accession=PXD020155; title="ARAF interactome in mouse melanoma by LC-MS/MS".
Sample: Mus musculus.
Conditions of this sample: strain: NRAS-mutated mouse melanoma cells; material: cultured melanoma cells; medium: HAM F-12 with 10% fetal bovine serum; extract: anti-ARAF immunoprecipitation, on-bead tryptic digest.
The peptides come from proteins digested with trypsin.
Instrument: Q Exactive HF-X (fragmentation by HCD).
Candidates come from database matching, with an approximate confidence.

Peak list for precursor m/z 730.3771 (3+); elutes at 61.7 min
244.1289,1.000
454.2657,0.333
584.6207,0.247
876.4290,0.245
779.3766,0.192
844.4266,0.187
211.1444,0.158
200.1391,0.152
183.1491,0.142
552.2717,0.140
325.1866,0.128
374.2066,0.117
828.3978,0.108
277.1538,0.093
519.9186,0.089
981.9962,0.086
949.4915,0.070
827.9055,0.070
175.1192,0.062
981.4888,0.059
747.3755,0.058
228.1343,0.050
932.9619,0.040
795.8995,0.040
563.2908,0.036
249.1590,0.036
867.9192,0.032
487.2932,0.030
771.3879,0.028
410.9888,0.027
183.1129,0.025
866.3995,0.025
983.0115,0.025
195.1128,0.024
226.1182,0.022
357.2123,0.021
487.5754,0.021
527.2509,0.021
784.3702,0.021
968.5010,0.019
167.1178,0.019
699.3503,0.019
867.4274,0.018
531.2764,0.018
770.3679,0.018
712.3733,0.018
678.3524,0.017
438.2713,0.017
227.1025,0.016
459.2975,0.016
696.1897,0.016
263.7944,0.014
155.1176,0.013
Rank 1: NLPLPPPPPPRGGDLM(+15.99)AYDR
Estimated confidence: fairly confident
Elemental formula: C98H153N27O28S
Precursor error: -0.2 ppm
Share of listed intensity explained: 32%
Cleavages seen: 7 of 19
Protein's organism: Mus musculus
Observed mass: 2188.109 Da
Ion assignments: y1 (175.1192); a2 (200.1391); b2 (228.1343); b3 (325.1866); b4 (438.2713); y14-CH4SO^2+ (747.3755); y14-H2O^2+ (770.3679); y14^2+ (779.3766); y6 (784.3702); y15-CH4SO^2+ (795.8995); y15^2+ (827.9055); y16-CH4SO^2+ (844.4266); y16-H2O^2+ (867.4274); y16-NH3^2+ (867.9192); y16^2+ (876.4290); y18^2+ (981.4888); y18^2+ iso1 (981.9962)